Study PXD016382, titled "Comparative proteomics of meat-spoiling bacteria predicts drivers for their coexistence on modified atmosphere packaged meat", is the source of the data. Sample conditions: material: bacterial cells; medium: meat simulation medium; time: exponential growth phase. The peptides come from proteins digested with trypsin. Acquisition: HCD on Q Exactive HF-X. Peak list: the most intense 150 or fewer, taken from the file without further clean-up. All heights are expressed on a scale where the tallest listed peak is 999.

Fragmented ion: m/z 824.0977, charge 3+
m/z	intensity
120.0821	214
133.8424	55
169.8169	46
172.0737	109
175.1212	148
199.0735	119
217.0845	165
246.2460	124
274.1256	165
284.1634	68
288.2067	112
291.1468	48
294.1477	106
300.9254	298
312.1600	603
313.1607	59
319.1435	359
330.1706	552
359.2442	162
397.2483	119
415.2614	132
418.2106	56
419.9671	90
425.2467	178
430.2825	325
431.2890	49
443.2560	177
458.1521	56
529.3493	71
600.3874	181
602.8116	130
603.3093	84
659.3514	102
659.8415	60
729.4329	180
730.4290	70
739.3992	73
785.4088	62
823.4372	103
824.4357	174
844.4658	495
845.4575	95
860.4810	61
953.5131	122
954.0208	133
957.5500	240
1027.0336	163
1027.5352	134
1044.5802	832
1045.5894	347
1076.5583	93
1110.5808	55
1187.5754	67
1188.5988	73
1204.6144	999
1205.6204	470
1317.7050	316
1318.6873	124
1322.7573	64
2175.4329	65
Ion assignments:
  120.0821 imm F
  172.0737 b2
  175.1212 y1
  291.1468 a3
  319.1435 b3
  418.2106 b4
  739.3992 y6
  860.4810 y16^2+
  953.5131 y18^2+
  954.0208 y18^2+ isotope
  1027.0336 y19^2+
  1027.5352 y19^2+ isotope
  1076.5583 y20^2+
  1110.5808 y9
Top hit: NGFVM(+15.99)GEGAGVLVLEELQHALDR (confidence 0.90)
Elemental formula: C107H172N30O35S; Monoisotopic mass: 2469.2322 Da; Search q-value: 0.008; Precursor neutral mass: 2469.271 Da